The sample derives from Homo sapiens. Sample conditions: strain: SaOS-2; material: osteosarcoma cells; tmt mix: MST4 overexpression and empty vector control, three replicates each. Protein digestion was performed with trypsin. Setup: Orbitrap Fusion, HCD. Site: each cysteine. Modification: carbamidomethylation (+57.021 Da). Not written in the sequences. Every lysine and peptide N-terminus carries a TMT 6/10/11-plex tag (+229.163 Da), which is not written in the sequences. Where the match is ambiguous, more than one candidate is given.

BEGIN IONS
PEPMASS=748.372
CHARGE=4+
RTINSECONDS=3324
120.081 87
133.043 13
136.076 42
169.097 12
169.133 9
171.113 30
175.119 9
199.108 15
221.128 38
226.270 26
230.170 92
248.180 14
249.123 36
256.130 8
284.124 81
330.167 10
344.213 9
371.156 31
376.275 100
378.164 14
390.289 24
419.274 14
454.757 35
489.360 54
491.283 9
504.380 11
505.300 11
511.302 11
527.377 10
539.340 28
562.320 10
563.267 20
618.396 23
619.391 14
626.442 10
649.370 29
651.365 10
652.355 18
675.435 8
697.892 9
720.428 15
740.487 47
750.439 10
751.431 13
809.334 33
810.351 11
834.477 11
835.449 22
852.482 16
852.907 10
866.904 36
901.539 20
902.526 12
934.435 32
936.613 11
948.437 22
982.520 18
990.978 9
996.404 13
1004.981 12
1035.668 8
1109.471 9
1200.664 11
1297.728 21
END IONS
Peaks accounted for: [(120.081, "imm F"), (133.043, "imm C(cam)"), (136.076, "imm Y"), (230.170, "tag ion"), (376.275, "y1"), (489.360, "y2"), (563.267, "b3"), (618.396, "y3"), (809.334, "b5"), (835.449, "y5"), (866.904, "b13^2"), (948.437, "b14^2"), (982.520, "y6"), (1004.981, "b15^2")]
Likeliest peptide: SMDMDMSPLRPQNYLFGCELK [fairly high, 90%]
Monoisotopic mass: 2989.4576 Da | Share of listed intensity explained: 39% | Cleavages seen: 9 of 20 | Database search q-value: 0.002 | Protein: Nucleophosmin (NPM1, P06748) | Observed mass: 2989.459 Da | Order not shown by the fragments: S1-D3, M4-D5, M6-N13, G17-C18